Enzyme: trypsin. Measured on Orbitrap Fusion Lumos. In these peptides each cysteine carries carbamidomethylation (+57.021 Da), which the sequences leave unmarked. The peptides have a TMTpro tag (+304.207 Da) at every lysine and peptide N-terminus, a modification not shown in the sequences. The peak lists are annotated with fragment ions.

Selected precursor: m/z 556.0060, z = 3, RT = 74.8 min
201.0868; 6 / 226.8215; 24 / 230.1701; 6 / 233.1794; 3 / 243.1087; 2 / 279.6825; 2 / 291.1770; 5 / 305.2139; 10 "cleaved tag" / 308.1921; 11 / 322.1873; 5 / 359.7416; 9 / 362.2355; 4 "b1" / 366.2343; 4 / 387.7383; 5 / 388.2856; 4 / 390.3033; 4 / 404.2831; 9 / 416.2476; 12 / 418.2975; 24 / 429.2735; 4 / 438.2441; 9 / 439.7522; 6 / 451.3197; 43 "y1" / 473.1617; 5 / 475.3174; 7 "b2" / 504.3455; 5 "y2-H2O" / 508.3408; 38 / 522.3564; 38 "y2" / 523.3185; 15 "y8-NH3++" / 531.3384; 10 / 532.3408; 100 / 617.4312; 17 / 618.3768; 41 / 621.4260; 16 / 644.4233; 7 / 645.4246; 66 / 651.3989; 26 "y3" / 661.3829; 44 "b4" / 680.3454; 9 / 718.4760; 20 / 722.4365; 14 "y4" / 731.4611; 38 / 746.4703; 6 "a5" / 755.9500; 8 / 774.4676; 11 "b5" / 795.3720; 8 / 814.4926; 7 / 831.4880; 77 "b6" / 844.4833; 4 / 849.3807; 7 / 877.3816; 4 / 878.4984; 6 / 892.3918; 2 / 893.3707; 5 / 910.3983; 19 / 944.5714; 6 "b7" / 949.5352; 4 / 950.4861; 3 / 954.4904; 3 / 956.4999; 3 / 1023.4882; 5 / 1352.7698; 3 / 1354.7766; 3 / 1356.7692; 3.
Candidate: GLT(fo)GLGLAEAK 85%
Modifications: formylation on T3; Matched intensity: 33%; Cleavages seen: 9 of 10; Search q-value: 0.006; Observed mass: 1664.996 Da; Residues whose order the peaks leave open: T3-G4